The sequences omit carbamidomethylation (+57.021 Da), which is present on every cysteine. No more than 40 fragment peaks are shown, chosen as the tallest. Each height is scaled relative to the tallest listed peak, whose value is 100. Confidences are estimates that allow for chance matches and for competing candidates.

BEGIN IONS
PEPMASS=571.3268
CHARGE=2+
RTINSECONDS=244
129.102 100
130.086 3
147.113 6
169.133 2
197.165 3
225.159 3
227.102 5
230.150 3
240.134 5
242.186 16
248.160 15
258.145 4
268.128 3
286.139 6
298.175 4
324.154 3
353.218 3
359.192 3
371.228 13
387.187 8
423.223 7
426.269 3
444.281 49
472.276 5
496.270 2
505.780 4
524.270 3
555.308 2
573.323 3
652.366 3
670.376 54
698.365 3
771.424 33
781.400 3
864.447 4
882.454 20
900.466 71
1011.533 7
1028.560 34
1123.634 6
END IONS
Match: LKETPEPVTK
Confidence: 0.99
Could also be: none
Monoisotopic mass: 1140.6390 Da; Bond coverage: 8 of 9; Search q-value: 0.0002; Neutral mass: 1140.639 Da
Labelled peaks: 147.113 y1 +K, 248.160 y2 +T, 444.281 y4 +PV, 573.323 y5 +E, 670.376 y6 +P, 771.424 y7 +T, 900.466 y8 +E, 1028.560 y9 +K, 242.186 b2 +LK, 371.228 b3 +E, 472.276 b4 +T, 698.365 b6 +PE, 129.102 y1-H2O, 130.086 y1-NH3, 230.150 y2-H2O, 426.269 y4-H2O, 555.308 y5-H2O, 652.366 y6-H2O, 882.454 y8-H2O, 1011.533 y9-NH3, 505.780 y9-H2O 2+, 225.159 b2-NH3, 353.218 b3-H2O, 227.102 internal PE, 240.134 internal KE-H2O, 258.145 internal KE, 298.175 internal PVT, 324.154 internal PEP, 359.192 internal KET, 423.223 internal PEPV, 524.270 internal PEPVT

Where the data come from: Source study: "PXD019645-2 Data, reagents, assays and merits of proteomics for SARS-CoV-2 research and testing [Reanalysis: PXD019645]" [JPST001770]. Enzyme: trypsin. Which instrument? Orbitrap Fusion Lumos.